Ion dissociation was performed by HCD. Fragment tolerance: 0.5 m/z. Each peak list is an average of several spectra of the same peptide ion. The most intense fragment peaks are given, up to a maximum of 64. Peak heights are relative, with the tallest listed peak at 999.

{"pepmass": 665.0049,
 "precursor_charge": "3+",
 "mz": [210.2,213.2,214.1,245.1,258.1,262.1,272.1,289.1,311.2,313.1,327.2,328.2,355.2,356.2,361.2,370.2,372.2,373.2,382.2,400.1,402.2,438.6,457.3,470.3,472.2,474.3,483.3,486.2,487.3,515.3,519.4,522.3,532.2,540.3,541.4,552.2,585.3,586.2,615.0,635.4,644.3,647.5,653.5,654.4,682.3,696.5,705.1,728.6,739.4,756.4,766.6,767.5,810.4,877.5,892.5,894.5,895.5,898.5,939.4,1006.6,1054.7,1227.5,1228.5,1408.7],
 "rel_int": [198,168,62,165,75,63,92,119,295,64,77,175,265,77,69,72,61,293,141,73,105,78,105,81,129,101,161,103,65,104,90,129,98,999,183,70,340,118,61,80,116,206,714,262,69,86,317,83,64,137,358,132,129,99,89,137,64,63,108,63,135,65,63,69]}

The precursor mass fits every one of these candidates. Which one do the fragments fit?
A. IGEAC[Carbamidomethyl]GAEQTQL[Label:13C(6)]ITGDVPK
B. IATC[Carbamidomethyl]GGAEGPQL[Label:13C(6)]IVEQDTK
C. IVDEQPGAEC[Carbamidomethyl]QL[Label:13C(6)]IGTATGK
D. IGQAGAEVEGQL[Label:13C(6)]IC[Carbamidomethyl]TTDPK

C fits best. The b and y ion matches total 2 for A, 2 for B, 15 for C and 3 for D.

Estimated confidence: 0.99
Peak labels: 213.2: b2+ | 328.2: b3+ | 370.2: b7++ | 457.3: b4+ | 470.3: b9++ | 585.3: b5+ | 586.2: b5+ iso1 | 647.5: y7+ | 682.3: b6+ | 705.1: y14++ | 739.4: b7+ | 766.6: y8+ | 767.5: y8+ iso1 | 810.4: b8+ | 894.5: y9+ | 939.4: b9+ | 1054.7: y10+ | 1227.5: b11+ | 1228.5: b11+ iso1 | 1408.7: y14+